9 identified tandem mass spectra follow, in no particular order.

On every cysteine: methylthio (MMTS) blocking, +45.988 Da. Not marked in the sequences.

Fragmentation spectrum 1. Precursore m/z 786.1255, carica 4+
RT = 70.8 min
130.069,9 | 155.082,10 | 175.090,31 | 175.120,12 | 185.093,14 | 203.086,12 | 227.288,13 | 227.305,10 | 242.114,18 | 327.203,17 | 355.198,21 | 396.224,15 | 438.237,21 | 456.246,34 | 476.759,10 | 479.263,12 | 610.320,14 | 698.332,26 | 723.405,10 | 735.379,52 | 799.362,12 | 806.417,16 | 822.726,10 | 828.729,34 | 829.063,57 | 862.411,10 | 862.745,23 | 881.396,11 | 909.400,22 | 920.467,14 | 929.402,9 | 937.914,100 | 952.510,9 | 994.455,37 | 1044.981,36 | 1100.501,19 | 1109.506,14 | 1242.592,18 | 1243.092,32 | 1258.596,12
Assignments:
175.12	y1
735.38	y7
806.42	y8
920.47	y9
1258.60	y13
698.33	y14^2
799.36	y16^2
909.40	y18^2
937.91	y19^2
994.46	y20^2
1044.98	y21^2
1242.59	y25^2
828.73	y25^3
862.41	y26^3
203.09	b2
929.40	y19-17^2
1100.50	y22-17^2
175.09	a2
155.08	int. PG
185.09	int. PS
242.11	int. PSG
355.20	int. PSGL
396.22	int. PGIQ
456.25	int. PSGLT
829.06	y25^3 M+1
862.75	y26^3 M+1
1243.09	y25^2 M+1
Possible peptides: {"MAPSGLTPGIQTLGGYSDHGGSHNAPSTFGAR": "fairly confident, 90%"}
Cleavages seen: 14 of 31; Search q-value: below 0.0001

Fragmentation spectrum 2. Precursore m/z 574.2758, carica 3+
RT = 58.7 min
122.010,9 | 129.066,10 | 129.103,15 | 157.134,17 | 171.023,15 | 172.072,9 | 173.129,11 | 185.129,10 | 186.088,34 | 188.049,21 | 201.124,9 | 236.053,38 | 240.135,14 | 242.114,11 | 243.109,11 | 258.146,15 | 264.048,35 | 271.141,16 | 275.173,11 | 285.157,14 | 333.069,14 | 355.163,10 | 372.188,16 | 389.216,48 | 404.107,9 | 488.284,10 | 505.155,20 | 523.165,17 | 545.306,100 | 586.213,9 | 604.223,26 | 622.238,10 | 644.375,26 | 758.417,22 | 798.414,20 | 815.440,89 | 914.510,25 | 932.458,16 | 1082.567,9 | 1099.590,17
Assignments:
275.17	y2
389.22	y3
488.28	y4
545.31	y5
644.38	y6
758.42	y7
815.44	y8
914.51	y9
1099.59	y11
264.05	b2
523.17	b5
622.24	b6
129.10	y1-18
258.15	y2-17
372.19	y3-17
798.41	y8-17
1082.57	y11-17
333.07	b3-18
404.11	b4-18
505.16	b5-18
604.22	b6-18
236.05	a2
172.07	int. GN
173.13	int. TV-28
186.09	int. GQ
201.12	int. TV
243.11	int. NQ
271.14	int. VGN
285.16	int. VGQ
Possible peptides: {"NCSATVGQVGNVGVNQK": "confident, 99%"}
Cleavages seen: 11 of 16; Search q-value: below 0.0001

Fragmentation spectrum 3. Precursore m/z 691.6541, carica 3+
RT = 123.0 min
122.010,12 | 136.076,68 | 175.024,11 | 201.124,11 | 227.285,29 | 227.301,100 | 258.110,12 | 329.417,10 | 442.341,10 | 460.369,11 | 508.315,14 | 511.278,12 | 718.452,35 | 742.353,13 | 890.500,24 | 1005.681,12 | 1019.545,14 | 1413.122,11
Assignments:
508.32	y4
718.45	y6
890.50	y8
1019.55	y9
258.11	b2
742.35	b6
136.08	immonium Y
Possible peptides: {"EQWLANYCEGDPITFLK": "fairly confident, 90%"}
Cleavages seen: 6 of 16; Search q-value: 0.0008

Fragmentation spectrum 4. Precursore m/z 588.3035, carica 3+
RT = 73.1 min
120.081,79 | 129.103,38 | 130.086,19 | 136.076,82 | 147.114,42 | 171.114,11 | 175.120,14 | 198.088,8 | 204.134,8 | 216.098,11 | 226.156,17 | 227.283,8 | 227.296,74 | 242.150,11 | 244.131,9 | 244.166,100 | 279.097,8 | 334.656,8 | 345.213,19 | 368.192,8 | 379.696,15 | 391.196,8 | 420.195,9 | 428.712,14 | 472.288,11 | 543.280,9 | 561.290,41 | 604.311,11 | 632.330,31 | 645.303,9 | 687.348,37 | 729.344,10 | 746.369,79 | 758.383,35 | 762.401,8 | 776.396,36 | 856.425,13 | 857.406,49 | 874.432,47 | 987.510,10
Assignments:
147.11	y1
244.17	y2
345.21	y3
561.29	y5
632.33	y6
746.37	y7
874.43	y8
987.51	y9
171.11	b2
604.31	b6
776.40	b8
129.10	y1-18
130.09	y1-17
226.16	y2-18
543.28	y5-18
729.34	y7-17
856.43	y8-18
857.41	y8-17
428.71	y8-18^2
368.19	b4-18
687.35	b7-18
758.38	b8-18
198.09	int. SQ-18
216.10	int. SQ
242.15	int. IQ
244.13	int. ATA
391.20	int. FATA
120.08	immonium F
Possible peptides: {"LGSQFATAIQNASETPK": "confident, 99%"}
Cleavages seen: 10 of 16; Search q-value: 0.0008

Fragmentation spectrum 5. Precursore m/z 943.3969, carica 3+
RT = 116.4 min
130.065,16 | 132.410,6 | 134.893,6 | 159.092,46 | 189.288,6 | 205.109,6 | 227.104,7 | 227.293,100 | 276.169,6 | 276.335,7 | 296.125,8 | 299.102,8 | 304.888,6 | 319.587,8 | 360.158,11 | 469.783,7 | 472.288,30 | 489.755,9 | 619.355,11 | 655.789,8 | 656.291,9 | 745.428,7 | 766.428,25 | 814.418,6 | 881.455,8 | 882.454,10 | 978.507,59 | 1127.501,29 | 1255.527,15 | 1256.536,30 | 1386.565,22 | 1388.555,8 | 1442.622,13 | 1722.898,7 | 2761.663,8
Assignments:
276.17	y2
472.29	y4
619.36	y5
766.43	y6
881.46	y7
978.51	y8
489.76	y8^2
1127.50	y9
1256.54	y10
1442.62	y11
1255.53	b12
1386.57	b13
296.13	b3-18
227.10	int. PE
360.16	int. PDF
159.09	immonium W
Possible peptides: {"SPEPLHYDDGSGMWECPDFFPVTR": "fairly confident, 90%"}
Cleavages seen: 10 of 23; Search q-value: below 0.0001

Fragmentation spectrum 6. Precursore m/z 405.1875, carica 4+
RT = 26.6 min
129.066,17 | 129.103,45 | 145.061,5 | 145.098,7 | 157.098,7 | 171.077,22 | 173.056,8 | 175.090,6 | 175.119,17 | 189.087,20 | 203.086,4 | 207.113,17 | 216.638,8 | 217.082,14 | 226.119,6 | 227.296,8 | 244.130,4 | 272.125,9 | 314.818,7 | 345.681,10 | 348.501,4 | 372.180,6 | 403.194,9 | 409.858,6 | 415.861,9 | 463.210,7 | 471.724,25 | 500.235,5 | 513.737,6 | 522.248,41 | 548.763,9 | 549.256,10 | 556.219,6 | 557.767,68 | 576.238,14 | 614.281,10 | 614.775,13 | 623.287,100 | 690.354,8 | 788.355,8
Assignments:
175.12	y1
216.64	y3^2
690.35	y5
345.68	y5^2
403.19	y6^2
471.72	y7^2
314.82	y7^3
522.25	y8^2
348.50	y8^3
557.77	y9^2
372.18	y9^3
623.29	y10^2
415.86	y10^3
217.08	b2
788.36	y6-17
463.21	y7-17^2
513.74	y8-17^2
548.76	y9-18^2
549.26	y9-17^2
614.28	y10-18^2
614.78	y10-17^2
189.09	a2
129.10	int. GV-28
145.06	int. DG-28
157.10	int. GV
173.06	int. DG
175.09	int. MA-28
203.09	int. MA
272.13	int. DGV
Possible peptides: {"TDGVMATHDEETRR": "confident, 99%"}
Cleavages seen: 9 of 13; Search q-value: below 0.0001

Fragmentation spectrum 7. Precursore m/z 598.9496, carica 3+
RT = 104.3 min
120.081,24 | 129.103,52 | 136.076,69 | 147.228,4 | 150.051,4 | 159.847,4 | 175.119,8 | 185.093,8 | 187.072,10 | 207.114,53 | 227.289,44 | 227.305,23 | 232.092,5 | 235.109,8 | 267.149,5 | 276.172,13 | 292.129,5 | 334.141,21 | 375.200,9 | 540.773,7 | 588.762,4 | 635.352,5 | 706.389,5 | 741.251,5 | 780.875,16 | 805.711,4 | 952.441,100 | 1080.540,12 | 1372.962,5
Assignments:
175.12	y1
375.20	y3
635.35	y5
706.39	y6
952.44	y8
1080.54	y9
540.77	y9^2
780.88	y13^2
235.11	b2
292.13	b3
207.11	a2
187.07	int. GE
276.17	int. FK
334.14	int. GEF
120.08	immonium F
136.08	immonium Y
Possible peptides: {"AYGEFFKPCAFLAER": "confident, 99%"}
Cleavages seen: 8 of 14; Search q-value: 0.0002

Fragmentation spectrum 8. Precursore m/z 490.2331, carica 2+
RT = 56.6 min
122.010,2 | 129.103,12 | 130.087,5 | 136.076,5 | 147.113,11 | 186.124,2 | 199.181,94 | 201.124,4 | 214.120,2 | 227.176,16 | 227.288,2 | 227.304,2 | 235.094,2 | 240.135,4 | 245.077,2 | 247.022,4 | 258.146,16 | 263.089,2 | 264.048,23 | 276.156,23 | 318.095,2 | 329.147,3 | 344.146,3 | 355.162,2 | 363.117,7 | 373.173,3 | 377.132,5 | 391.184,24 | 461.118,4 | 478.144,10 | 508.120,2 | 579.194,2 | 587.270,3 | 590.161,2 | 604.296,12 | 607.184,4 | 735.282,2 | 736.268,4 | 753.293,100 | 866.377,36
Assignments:
147.11	y1
276.16	y2
391.18	y3
604.30	y5
753.29	y6
866.38	y7
227.18	b2
129.10	y1-18
130.09	y1-17
258.15	y2-18
373.17	y3-18
587.27	y5-17
735.28	y6-18
736.27	y6-17
199.18	a2
186.12	int. NV-28
214.12	int. NV
235.09	int. IC-28
245.08	int. DE
263.09	int. IC
264.05	int. CN
329.15	int. NVD
344.15	int. VDE
363.12	int. CNV
377.13	int. ICN
478.14	int. CNVD
Possible peptides: {"IICNVDEK": "confident, 99%"}
Cleavages seen: 6 of 7; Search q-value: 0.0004

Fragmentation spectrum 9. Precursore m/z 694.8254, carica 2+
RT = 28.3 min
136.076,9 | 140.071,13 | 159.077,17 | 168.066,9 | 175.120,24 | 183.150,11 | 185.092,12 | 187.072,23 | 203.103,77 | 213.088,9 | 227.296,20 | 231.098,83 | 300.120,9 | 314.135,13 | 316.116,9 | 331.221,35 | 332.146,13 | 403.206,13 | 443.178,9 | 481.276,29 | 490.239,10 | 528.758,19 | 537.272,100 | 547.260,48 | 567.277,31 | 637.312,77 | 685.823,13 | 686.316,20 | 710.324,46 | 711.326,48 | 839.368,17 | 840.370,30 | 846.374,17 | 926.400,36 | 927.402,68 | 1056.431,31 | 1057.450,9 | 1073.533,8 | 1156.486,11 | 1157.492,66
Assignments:
175.12	y1
331.22	y2
1073.53	y9
537.27	y9^2
637.31	y11^2
187.07	b2
316.12	b3
846.37	y7-17
528.76	y9-17^2
159.08	a2
685.82	precursor-18^2
686.32	precursor-17^2
Possible peptides: {"DAEPISSENDRR": "fairly confident, 90%"}
Cleavages seen: 5 of 11; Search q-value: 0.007

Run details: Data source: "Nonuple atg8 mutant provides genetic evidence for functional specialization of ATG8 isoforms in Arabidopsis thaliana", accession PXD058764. The specimen is from Arabidopsis thaliana. The protein sample was treated with trypsin for digestion. These are HCD spectra acquired on Orbitrap Exploris 480.